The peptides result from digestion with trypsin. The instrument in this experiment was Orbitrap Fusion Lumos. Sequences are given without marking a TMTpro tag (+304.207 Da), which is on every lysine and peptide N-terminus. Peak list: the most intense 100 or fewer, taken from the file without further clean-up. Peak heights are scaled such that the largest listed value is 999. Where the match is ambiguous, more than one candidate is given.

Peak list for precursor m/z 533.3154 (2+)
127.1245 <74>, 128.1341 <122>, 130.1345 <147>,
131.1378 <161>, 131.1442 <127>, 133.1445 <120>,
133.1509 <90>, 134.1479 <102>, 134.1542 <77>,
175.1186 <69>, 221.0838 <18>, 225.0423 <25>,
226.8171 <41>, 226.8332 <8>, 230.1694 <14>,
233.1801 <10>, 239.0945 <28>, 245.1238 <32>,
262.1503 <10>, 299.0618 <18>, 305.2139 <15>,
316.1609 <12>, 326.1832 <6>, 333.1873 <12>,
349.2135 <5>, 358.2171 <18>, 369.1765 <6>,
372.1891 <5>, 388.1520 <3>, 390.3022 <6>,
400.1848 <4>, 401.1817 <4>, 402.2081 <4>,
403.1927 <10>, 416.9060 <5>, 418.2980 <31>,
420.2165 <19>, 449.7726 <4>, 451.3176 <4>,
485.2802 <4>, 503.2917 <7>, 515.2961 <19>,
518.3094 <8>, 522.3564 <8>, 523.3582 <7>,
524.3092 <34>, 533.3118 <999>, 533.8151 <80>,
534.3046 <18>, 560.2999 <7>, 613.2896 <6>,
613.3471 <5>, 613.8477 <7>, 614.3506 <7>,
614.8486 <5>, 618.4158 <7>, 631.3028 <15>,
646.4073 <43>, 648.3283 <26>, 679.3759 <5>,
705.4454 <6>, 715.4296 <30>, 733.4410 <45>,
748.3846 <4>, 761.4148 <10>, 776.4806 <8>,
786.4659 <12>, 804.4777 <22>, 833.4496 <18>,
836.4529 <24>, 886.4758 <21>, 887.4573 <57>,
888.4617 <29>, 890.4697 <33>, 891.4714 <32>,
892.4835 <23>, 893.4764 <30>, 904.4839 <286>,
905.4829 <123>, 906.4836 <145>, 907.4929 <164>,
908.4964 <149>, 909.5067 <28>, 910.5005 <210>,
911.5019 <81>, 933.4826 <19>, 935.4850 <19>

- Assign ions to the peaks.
  175.1186 → y1 +R
262.1503 → y2 +S
333.1873 → y3 +A
420.2165 → y4 +S
648.3283 → y6 +DL
418.2980 → b1 +L
646.4073 → b3 +DL
733.4410 → b4 +S
804.4777 → b5 +A
245.1238 → y2-NH3
316.1609 → y3-NH3
402.2081 → y4-H2O
403.1927 → y4-NH3
515.2961 → y5-H2O
631.3028 → y6-NH3
715.4296 → b4-H2O
786.4659 → b5-H2O
390.3022 → a1
618.4158 → a3
705.4454 → a4
776.4806 → a5
524.3092 → p-H2O^2
533.3118 → p^2
305.2139 → intact tag
127.1245 → reporter
128.1341 → reporter
130.1345 → reporter
131.1378 → reporter
131.1442 → reporter
133.1445 → reporter
133.1509 → reporter
134.1479 → reporter
134.1542 → reporter
533.8151 → p^2 13C

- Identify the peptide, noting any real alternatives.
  {"LDLSASR": "high"}

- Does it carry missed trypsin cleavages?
  Zero missed sites.